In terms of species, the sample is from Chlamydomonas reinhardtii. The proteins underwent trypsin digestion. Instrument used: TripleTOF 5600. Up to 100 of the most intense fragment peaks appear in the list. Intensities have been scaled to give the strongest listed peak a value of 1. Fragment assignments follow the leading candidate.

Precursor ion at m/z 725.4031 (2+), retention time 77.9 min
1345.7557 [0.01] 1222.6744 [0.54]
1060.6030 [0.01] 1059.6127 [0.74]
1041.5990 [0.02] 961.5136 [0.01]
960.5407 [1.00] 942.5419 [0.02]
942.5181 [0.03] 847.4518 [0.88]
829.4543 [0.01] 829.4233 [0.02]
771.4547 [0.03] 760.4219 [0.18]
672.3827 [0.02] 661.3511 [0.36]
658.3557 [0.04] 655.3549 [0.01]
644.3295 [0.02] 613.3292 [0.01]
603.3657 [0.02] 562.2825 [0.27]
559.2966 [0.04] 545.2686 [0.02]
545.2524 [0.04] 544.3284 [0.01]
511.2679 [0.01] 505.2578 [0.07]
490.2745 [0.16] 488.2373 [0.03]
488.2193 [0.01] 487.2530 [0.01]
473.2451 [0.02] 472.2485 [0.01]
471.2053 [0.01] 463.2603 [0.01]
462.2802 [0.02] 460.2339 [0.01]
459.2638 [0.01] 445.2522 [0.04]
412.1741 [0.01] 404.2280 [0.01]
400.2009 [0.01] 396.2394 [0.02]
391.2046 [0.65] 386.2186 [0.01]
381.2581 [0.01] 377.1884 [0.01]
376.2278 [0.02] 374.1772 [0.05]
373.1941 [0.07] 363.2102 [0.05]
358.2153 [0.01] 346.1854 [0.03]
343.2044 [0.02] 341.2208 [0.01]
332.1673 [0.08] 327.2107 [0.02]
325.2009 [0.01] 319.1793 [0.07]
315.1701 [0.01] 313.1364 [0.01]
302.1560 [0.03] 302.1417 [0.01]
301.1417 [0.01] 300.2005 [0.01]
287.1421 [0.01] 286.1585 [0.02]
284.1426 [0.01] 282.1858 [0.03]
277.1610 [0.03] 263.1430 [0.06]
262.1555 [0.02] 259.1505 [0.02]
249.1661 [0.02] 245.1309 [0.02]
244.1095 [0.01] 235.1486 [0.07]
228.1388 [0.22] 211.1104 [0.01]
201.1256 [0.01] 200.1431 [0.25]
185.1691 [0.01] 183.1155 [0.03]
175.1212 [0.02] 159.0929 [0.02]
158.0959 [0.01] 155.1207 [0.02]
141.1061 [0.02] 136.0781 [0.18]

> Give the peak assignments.
y1 175.1212
y2 262.1555
y3 319.1793
y4 505.2578
y5 562.2825
y6 661.3511
y7 760.4219
y8 847.4518
y9 960.5407
y10 1059.6127
y11 1222.6744
b2 228.1388
b3 391.2046
b4 490.2745
b5 603.3657
y1-NH3 158.0959
y2-NH3 245.1309
y4-H2O 487.2530
y4-NH3 488.2373
y5-NH3 545.2524
y6-NH3 644.3295
y8-H2O 829.4543
y10-H2O 1041.5990
b2-NH3 211.1104
b3-H2O 373.1941
b3-NH3 374.1772
b4-NH3 473.2451
b6-H2O 672.3827
b7-H2O 771.4547
a2 200.1431
a3 363.2102
a4 462.2802
IS-H2O internal 183.1155
IS internal 201.1256
YV-CO internal 235.1486
GW internal 244.1095
LY-CO internal 249.1661
YV internal 263.1430
LY internal 277.1610
SVVG internal 343.2044
LYV internal 376.2278
VGWG internal 400.2009
YVIS internal 463.2603
imm. Y 136.0781
imm. W 159.0929

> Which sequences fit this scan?
1. NLYVISVVGWGSR (0.99)

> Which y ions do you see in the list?
y1, y2, y3, y4, y5, y6, y7, y8, y9, y10 and y11.

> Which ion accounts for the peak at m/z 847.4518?
The peak at m/z 847.4518 belongs to y8, i.e. the last 8 residues (SVVGWGSR), charge 1+.